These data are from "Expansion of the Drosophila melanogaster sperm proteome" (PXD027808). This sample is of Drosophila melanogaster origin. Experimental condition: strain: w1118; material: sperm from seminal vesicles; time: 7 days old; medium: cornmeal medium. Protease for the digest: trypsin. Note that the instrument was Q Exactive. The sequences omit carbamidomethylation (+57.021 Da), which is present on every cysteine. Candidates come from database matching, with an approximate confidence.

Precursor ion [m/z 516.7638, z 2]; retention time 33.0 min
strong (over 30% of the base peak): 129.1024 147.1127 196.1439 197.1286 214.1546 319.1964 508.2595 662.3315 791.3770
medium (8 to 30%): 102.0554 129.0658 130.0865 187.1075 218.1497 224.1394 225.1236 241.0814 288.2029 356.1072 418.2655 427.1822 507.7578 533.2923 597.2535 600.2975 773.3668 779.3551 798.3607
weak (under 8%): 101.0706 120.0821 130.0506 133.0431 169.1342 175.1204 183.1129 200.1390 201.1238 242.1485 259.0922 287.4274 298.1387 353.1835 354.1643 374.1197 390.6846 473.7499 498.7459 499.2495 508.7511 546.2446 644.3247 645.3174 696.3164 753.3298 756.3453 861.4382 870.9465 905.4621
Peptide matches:
  QIEEDVTAK	0.99
Calculated monoisotopic mass: 1031.5135 Da; Share of listed intensity explained: 58%; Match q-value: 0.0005; Protein: Male fertility factor kl5 (kl-5, Q5LJN5); Location: 3206-3214; Species: Drosophila melanogaster; Residues the ladder does not order: Q1-I2
Fragment assignments:
101.0706 → a1
102.0554 → Imm-E
129.1024 → y1-H2O
130.0865 → y1-NH3
147.1127 → y1
200.1390 → y2-H2O
201.1238 → y2-NH3
214.1546 → a2
218.1497 → y2
224.1394 → b2-H2O
225.1236 → b2-NH3
241.0814 → EE-H2O internal
242.1485 → b2
259.0922 → EE internal
319.1964 → y3
353.1835 → b3-H2O
354.1643 → b3-NH3
356.1072 → EED-H2O internal
374.1197 → EED internal
418.2655 → y4
507.7578 → precursor-H2O 2+
533.2923 → y5
597.2535 → b5-H2O
644.3247 → y6-H2O
662.3315 → y6
696.3164 → b6-H2O
773.3668 → y7-H2O
791.3770 → y7